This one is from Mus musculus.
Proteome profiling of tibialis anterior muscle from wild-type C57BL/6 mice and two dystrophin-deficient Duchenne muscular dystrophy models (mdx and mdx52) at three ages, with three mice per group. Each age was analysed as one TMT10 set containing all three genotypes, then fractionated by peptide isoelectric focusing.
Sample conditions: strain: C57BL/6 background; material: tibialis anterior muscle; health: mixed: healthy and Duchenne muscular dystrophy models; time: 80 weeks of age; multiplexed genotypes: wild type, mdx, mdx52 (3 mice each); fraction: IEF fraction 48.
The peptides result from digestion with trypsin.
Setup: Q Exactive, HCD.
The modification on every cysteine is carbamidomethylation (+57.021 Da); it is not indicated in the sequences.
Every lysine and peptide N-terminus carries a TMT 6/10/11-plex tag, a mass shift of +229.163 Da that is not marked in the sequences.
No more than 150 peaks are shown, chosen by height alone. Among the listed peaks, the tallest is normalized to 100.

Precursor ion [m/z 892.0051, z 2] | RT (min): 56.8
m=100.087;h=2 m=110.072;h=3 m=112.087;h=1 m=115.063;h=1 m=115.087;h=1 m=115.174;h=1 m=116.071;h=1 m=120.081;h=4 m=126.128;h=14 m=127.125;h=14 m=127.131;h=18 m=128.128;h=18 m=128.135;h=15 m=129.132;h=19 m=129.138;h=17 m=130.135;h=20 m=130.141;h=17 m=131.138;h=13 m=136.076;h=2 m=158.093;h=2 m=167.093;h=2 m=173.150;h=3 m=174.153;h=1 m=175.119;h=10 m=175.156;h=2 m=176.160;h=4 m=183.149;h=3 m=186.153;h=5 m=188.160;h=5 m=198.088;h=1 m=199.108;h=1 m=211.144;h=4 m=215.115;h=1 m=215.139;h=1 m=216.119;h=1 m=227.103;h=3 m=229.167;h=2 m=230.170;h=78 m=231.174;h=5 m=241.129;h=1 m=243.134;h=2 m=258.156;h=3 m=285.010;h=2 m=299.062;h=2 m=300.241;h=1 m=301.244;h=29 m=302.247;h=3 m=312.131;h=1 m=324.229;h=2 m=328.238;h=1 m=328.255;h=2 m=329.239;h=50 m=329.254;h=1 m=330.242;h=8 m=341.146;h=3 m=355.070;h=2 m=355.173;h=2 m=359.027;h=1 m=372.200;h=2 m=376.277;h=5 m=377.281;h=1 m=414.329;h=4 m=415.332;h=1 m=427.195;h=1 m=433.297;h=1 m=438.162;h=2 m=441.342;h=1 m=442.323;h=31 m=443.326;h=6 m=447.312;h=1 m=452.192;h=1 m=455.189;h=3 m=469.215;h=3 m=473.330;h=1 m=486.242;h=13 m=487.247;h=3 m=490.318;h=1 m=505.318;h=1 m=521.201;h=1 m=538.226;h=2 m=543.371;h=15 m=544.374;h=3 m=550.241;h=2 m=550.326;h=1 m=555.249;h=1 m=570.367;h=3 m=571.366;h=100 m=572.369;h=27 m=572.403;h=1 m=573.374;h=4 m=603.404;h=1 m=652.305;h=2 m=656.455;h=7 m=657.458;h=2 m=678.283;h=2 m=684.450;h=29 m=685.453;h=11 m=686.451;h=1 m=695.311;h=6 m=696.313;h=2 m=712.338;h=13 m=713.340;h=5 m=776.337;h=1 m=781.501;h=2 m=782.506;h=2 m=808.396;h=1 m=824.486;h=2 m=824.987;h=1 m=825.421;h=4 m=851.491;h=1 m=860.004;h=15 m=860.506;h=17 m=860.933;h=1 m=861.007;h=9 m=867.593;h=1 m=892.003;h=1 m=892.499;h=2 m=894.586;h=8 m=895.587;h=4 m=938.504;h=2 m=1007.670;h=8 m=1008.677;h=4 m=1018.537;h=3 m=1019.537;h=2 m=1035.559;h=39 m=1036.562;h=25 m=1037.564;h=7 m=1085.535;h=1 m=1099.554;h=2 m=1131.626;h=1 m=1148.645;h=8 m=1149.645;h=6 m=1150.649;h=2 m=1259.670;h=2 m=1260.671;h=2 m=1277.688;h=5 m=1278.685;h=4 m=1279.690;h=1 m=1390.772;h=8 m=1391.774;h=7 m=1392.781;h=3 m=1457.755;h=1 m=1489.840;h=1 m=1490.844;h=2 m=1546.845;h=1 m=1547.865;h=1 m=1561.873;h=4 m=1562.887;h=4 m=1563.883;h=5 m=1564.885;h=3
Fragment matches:
- 175.119: y1 +R
- 550.241: y4 +NNM[+15.9949]
- 776.337: y6 +PE
- 1099.554: y9 +PLL
- 329.239: b1 +V
- 442.323: b2 +L
- 571.366: b3 +E
- 684.450: b4 +I
- 781.501: b5 +P
- 894.586: b6 +L
- 1007.670: b7 +L
- 158.093: y1-NH3
- 258.156: y2-CH4SO
- 372.200: y3-CH4SO
- 486.242: y4-CH4SO
- 712.338: y6-CH4SO
- 825.421: y7-CH4SO
- 938.504: y8-CH4SO
- 1035.559: y9-CH4SO
- 1148.645: y10-CH4SO
- 1277.688: y11-CH4SO
- 1390.772: y12-CH4SO
- 301.244: a1
- 414.329: a2
- 543.371: a3
- 656.455: a4
- 860.004: precursor-CH4SO(2+)
- 892.003: precursor(2+)
- 183.149: internal-IP-CO
- 199.108: internal-PE-CO
- 211.144: internal-IP
- 215.139: internal-LE-CO
- 227.103: internal-PE
- 243.134: internal-LE
- 324.229: internal-IPL
- 341.146: internal-PEN
- 455.189: internal-PENN
- 550.326: internal-PLLPE
- 112.087: immonium R-NH3
- 230.170: whole tag
- 126.128: reporter ion
- 127.125: reporter ion
- 127.131: reporter ion
- 128.128: reporter ion
- 128.135: reporter ion
- 129.132: reporter ion
- 129.138: reporter ion
- 130.135: reporter ion
- 130.141: reporter ion
- 131.138: reporter ion
- 231.174: whole tag+i
- 302.247: a1+i
- 330.242: b1+i
- 415.332: a2+i
- 443.326: b2+i
- 487.247: y4-CH4SO+i
- 544.374: a3+i
- 572.369: b3+i
- 573.374: b3+2i
- 657.458: a4+i
- 685.453: b4+i
- 686.451: b4+2i
- 713.340: y6-CH4SO+i
- 860.506: precursor-CH4SO(2+)+i
- 861.007: precursor-CH4SO(2+)+2i
- 895.587: b6+i
- 1008.677: b7+i
- 1036.562: y9-CH4SO+i
- 1037.564: y9-CH4SO+2i
- 1149.645: y10-CH4SO+i
- 1150.649: y10-CH4SO+2i
- 1278.685: y11-CH4SO+i
- 1279.690: y11-CH4SO+2i
- 1391.774: y12-CH4SO+i
- 1392.781: y12-CH4SO+2i
Best hit: VLEIPLLPENNM[+15.9949]R
Probability: 99%
Mods: oxidation on M12; Formula: C76[13C]4H136N19[15N]O23S; Calculated mass: 1781.9912 Da; Precursor error: +2.5 ppm; Cleavages seen: 9 of 12; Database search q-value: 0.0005; Organism: Mus musculus; Observed mass: 1781.996 Da